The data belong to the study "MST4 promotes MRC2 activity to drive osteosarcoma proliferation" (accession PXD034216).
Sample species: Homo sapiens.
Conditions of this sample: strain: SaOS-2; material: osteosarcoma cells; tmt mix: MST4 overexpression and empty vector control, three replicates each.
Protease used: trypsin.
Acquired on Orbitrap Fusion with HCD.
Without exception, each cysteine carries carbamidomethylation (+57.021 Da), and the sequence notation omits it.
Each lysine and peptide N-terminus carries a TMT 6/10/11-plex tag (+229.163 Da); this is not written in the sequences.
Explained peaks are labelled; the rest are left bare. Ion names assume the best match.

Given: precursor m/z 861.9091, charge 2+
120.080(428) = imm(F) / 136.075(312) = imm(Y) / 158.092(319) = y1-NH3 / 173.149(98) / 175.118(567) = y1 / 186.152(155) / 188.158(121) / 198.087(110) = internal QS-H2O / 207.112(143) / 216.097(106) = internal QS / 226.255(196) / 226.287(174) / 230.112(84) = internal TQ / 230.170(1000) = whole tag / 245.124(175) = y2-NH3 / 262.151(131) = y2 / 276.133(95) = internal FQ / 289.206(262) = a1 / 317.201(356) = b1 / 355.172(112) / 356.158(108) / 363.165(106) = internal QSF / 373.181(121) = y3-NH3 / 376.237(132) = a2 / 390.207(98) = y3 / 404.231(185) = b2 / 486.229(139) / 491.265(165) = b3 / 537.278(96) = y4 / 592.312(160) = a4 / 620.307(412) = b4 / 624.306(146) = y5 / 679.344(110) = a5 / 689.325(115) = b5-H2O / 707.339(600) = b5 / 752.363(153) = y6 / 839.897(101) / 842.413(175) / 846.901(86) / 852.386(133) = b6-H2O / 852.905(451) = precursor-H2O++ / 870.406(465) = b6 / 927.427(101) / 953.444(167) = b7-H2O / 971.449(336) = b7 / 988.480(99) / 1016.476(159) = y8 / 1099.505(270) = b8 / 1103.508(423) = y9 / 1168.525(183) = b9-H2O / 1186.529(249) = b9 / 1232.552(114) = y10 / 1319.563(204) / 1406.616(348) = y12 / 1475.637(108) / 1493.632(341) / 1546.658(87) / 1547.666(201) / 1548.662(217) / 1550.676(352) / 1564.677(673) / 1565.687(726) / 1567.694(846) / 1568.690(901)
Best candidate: SSSESYTQSFQSR (0.99)
Modified residues: only the fixed ones
Intensity explained: 60%
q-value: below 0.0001
Protein match: Phosphatidylinositol 4-kinase type 2-alpha (PI4K2A, Q9BTU6)
Protein's organism: Homo sapiens